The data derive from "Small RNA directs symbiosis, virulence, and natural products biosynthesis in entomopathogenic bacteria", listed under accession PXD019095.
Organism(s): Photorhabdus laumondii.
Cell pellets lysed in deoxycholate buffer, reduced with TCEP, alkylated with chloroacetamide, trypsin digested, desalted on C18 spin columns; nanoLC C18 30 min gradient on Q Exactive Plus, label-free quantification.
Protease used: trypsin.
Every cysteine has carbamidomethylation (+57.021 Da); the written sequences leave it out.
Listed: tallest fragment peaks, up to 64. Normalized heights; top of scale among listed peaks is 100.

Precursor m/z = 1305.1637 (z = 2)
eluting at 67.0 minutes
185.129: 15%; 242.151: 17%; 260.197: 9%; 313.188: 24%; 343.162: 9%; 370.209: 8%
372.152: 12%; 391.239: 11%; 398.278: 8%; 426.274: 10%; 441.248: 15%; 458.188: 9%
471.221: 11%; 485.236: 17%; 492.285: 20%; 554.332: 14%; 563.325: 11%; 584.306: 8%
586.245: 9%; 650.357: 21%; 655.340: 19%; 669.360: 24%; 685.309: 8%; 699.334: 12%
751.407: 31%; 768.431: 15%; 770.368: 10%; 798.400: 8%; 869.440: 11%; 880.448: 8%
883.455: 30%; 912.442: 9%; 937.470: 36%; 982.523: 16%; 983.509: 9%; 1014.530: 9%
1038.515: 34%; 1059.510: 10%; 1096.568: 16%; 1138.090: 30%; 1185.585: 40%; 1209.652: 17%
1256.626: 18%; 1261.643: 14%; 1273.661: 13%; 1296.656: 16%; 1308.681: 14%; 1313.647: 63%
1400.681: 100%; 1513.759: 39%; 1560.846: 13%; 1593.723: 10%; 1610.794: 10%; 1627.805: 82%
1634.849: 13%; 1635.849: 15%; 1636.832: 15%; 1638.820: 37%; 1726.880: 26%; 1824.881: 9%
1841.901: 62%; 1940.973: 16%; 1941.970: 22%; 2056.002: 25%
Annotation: 260.197 is y2; 391.239 is y3; 492.285 is y4; 563.325 is y5; 650.357 is y6; 751.407 is y7; 880.448 is y8; 937.470 is y9; 1038.515 is y10; 1185.585 is y11; 1256.626 is y12; 1313.647 is y13; 1400.681 is y14; 1513.759 is y15; 1627.805 is y16; 1726.880 is y17; 1841.901 is y18; 1940.973 is y19; 2056.002 is y20; 185.129 is b2; 426.274 is b5; 554.332 is b6; 669.360 is b7; 768.431 is b8; 883.455 is b9; 982.523 is b10; 1096.568 is b11; 1209.652 is b12; 1824.881 is y18-NH3; 912.442 is y18-H2O(2+); 1941.970 is b20-H2O; 398.278 is a5; 242.151 is internal ALG; 313.188 is internal ALGA; 343.162 is internal QDV; 370.209 is internal LGAQ; 372.152 is internal GAQD; 458.188 is internal QDVD
Assignment: IALGAQDVDVNLSGAFTGETSATMLK (99%)
Mass error: +2.8 ppm
Share of listed intensity explained: 73%
Backbone bonds with an ion: 21 of 25
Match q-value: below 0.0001
Species: Photorhabdus laumondii
Precursor neutral mass: 2608.313 Da